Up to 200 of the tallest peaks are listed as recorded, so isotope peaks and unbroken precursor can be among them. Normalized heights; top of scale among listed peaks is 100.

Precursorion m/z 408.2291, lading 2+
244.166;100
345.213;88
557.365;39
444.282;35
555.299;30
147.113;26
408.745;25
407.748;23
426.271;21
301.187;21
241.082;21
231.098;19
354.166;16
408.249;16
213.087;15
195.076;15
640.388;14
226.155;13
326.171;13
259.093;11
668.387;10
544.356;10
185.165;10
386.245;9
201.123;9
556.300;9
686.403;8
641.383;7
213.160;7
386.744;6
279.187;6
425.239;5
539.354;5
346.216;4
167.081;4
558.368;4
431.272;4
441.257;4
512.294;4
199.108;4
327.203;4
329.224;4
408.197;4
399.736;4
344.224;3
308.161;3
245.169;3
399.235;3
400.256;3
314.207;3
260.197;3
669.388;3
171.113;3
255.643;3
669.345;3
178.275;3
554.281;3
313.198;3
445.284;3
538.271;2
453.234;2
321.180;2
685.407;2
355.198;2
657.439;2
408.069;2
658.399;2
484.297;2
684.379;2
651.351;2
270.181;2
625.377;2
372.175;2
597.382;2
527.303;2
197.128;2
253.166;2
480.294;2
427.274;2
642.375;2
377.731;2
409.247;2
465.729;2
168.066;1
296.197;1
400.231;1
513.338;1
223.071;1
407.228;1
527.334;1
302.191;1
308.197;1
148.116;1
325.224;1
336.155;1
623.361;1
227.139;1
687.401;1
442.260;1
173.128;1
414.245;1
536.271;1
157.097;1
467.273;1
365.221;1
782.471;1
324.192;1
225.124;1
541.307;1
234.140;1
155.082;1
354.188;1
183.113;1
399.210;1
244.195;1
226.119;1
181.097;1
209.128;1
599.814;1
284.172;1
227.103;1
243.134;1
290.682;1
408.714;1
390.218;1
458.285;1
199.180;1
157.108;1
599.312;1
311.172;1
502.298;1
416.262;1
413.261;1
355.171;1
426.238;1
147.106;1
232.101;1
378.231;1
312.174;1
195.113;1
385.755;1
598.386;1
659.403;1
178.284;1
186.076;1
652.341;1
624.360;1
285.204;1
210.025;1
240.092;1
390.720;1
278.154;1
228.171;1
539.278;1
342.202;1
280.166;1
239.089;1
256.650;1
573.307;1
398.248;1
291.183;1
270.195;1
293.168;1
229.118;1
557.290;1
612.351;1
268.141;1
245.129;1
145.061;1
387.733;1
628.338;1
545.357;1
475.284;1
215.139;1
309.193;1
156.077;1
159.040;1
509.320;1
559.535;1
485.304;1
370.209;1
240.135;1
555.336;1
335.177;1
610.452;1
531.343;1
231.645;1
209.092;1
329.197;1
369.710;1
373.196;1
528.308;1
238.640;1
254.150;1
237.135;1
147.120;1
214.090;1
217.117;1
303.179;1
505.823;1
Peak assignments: y1 at 147.113, y2 at 244.166, y3 at 345.213, y4 at 444.282, y5 at 557.365, y5++ at 279.187, y6 at 686.403, b2 at 259.093, b3 at 372.175, b6 at 669.345, y2-H2O at 226.155, y2-NH3 at 227.139, y3-H2O at 327.203, y4-H2O at 426.271, y5-H2O at 539.354, y5-H2O++ at 270.181, b2-H2O at 241.082, b3-H2O at 354.166, b4-H2O at 453.234, b5-H2O at 554.281, a2 at 231.098, int. TP-CO at 171.113, int. VT-CO at 173.128, int. TP-H2O at 181.097, int. VT-H2O at 183.113, int. IV-CO at 185.165, int. TP at 199.108, int. VT at 201.123, int. IV at 213.160, int. EI-CO at 215.139, int. EI-H2O at 225.124, int. EI at 243.134, int. IVT-H2O at 296.197, int. IVT at 314.207, int. EIV-H2O at 324.192, int. EIV at 342.202, y1 isotope at 148.116, a2 isotope at 232.101, y2 isotope at 245.169, y3 isotope at 346.216, b3-H2O isotope at 355.171, y4-H2O isotope at 427.274, y4 isotope at 445.284, y5 isotope at 558.368, y6 isotope at 687.401
Possible identities:
1) EEIVTPK (secure)
Calculated monoisotopic mass: 814.4436 Da; Precursor error: +0.0 ppm; Matched intensity: 55%; Bonds covered: 6 of 6; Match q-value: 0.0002; Protein match: Cyclin-dependent kinase 12 (CDK12, Q9NYV4); Observed mass: 814.444 Da; Order not shown by the fragments: none

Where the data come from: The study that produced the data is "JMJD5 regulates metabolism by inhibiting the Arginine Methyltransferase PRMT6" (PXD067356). Species in the dataset: Homo sapiens and Mus musculus. Sample details: genotype: JMJD5 catalytically dead mutant. The proteins were cleaved with trypsin. Fragment spectra were generated by HCD and measured on Orbitrap Fusion Lumos.